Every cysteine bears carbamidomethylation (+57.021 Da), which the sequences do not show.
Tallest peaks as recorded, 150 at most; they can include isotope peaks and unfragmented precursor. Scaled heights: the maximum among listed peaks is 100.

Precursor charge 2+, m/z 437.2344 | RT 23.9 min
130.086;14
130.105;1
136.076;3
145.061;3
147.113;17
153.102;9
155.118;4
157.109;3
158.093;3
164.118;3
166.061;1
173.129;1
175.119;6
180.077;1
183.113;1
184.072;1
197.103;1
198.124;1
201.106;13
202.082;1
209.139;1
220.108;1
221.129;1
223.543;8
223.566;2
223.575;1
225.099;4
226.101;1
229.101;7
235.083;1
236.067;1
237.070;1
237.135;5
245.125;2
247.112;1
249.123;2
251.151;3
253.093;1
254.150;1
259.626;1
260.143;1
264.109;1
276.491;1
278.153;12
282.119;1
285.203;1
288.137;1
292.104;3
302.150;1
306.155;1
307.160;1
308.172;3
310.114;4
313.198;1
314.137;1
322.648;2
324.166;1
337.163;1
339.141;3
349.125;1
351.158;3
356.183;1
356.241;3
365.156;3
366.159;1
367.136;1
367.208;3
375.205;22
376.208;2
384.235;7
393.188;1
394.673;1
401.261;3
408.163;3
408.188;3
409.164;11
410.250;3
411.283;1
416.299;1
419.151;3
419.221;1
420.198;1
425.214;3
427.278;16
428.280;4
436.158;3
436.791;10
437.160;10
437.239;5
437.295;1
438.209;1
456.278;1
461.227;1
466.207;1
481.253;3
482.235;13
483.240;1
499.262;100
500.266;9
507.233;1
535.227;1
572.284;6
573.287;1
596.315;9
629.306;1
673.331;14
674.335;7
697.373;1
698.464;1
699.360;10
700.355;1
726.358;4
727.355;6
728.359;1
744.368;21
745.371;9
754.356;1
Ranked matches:
* RGVADPMK	99%
Formula: C36H64N12O11S
Calculated monoisotopic mass: 872.4538 Da
Error: +0.5 ppm
Explained intensity: 49%
Bond coverage: 5 of 7
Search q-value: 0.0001
Source protein: Probable glutamyl endopeptidase, chloroplastic (KK1_030772, A0A151RYR0)
Residues: 749-756
Matched peaks: 147.113 y_1; 278.153 y_2; 375.205 y_3; 313.198 b_3; 384.235 b_4; 499.262 b_5; 596.315 b_6; 727.355 b_7; 130.086 y_1-NH3; 260.143 y_2-H2O; 197.103 b_2-NH3; 367.208 b_4-NH3; 481.253 b_5-H2O; 482.235 b_5-NH3; 285.203 a_3; 356.241 a_4; 699.360 a_7; 201.106 internal PM-CO; 229.101 internal PM; 376.208 y_3 13C; 483.240 b_5-NH3 13C; 500.266 b_5 13C; 728.359 b_7 13C

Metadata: The sample derives from Cajanus cajan. Leaf protein extraction, FASP digestion with trypsin, C18 stage-tip cleanup, LC-MS/MS on Q Exactive HF. Sample conditions: material: leaf. Proteins were subjected to digestion with trypsin. Spectra were acquired on Q Exactive HF.